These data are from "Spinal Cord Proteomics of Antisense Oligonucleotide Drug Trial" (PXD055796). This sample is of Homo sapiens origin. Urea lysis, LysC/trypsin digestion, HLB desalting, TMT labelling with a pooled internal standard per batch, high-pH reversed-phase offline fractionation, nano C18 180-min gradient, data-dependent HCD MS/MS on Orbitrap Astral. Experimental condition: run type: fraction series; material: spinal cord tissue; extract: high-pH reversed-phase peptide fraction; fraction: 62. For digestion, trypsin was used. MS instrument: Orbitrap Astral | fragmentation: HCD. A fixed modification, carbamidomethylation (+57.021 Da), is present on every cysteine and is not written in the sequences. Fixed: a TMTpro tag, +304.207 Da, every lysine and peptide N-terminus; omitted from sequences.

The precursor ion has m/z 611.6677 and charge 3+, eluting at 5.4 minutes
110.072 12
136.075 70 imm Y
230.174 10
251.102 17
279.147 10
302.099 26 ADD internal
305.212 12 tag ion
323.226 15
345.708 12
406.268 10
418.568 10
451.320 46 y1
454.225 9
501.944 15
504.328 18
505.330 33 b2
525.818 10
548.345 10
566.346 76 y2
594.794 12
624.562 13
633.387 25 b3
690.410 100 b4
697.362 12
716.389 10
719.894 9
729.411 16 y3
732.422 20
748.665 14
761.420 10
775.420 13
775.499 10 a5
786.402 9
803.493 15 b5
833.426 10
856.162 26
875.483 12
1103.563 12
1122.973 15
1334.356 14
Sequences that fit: {"TVQGIADDYDK": 0.99}
Monoisotopic mass: 1831.9813 Da | Backbone bonds with an ion: 7 of 10 | Precursor neutral mass: 1831.981 Da | Peptide ends: one end was not made by the enzyme | Order taken from the database: T1-V2, A6-D8